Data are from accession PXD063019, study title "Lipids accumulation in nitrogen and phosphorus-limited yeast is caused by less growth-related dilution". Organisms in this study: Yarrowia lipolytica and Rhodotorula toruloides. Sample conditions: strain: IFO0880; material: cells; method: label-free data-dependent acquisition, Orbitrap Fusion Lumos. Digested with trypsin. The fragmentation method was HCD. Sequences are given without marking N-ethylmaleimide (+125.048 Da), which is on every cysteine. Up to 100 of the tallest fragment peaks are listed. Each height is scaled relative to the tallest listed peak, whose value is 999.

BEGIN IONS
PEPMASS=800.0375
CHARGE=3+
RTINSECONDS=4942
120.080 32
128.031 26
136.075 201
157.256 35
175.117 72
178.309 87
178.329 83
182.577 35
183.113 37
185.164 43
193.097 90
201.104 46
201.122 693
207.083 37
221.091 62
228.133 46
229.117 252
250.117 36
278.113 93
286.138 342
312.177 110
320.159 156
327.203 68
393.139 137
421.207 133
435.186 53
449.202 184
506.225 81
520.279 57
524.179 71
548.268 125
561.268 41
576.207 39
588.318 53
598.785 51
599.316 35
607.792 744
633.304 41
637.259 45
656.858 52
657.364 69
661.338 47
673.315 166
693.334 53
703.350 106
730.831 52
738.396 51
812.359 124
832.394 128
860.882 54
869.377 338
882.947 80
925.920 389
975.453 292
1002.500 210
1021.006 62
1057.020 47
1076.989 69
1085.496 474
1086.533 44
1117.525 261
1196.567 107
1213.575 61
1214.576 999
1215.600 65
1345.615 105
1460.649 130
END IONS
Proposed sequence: DIGYVINYDMPN[Deamidated]GIEDYIHR
Confidence in the match: 99%
Runners-up: -
Elemental formula: C107H156N26O35S
Error: -1.7 ppm
Share of listed intensity explained: 85%
Cleavages seen: 16 of 19
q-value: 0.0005
Precursor neutral mass: 2397.091 Da
Ion assignments: 136.08 imm(Y); 175.12 y_1+; 193.10 int GY-CO; 201.12 a_2+; 221.09 int GY; 228.13 int IN; 229.12 b_2+; 250.12 int NY-CO; 278.11 int NY; 286.14 b_3+; 312.18 y_2+; 320.16 int GYV; 327.20 int VIN; 393.14 int NYD; 421.21 a_4+; 449.20 b_4+; 506.23 int INYD; 520.28 a_5+; 524.18 int NYDM; 548.27 b_5+; 588.32 y_4+; 598.79 y_10-H2O++; 607.79 y_10++; 673.32 y_11++; 703.35 y_5+; 730.83 y_12++; 812.36 y_13++; 832.39 y_6+; 869.38 y_14++; 925.92 y_15++; 975.45 y_16++; 1002.50 y_8+; 1076.99 y_18-NH3++; 1085.50 y_18++; 1117.53 y_9+; 1196.57 y_10-H2O+; 1214.58 y_10+; 1345.62 y_11+; 1460.65 y_12+